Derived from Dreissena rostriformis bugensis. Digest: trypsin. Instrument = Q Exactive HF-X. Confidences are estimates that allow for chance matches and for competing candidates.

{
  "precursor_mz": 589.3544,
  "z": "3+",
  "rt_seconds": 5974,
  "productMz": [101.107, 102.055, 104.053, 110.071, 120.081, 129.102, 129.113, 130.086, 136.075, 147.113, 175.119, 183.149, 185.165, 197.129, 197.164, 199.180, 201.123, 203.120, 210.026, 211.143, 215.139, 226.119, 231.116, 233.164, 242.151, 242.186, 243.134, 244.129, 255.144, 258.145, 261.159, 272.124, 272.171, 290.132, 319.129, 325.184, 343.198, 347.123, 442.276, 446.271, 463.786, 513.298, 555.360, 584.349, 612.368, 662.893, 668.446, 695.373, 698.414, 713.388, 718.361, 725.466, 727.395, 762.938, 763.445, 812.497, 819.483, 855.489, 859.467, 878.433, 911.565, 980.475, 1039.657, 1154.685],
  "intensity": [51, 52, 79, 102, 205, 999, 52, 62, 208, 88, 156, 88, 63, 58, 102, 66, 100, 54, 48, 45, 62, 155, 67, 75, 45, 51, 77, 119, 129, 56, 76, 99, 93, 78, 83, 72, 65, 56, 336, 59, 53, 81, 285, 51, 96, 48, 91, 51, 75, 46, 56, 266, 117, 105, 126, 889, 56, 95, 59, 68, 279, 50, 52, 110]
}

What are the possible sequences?
* KIEAAVDKVSGLLGLPR 0.99

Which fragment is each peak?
{"y8": 812.50, "y4": 442.28, "y5": 555.36, "y9": 911.57, "y7": 725.47, "y1": 175.12, "y2-17": 255.14, "y15^2 isotope": 763.45, "int(DK)": 244.13, "b7": 727.40, "y11": 1154.69, "y15^2": 762.94, "int(EAA)": 272.12, "b6": 612.37, "b8": 855.49, "y2": 272.17, "y6": 668.45, "int(LP-28)": 183.15, "b5": 513.30, "int(IE)": 243.13, "y14^2": 698.41, "int(VDK)": 343.20, "int(IE-28)": 215.14, "int(SGL)": 258.15, "y16^2": 819.48, "imm(E)": 102.06, "imm(R)": 129.11, "y10": 1039.66, "b2": 242.19, "a1": 101.11, "b13^2": 662.89, "int(AAV)": 242.15, "int(LP)": 211.14}

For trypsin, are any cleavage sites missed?
It contains 2, located after K1 and K8.

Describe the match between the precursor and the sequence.
That is an error of -2.7 ppm, since the calculated m/z is 589.3560.

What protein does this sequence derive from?
TLDc domain-containing protein (DPMN_058174, A0A9D4C189, Dreissena polymorpha), residues 403 to 419.

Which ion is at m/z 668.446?
m/z 668.446 corresponds to y6, i.e. the last 6 residues (LLGLPR), charge 1+.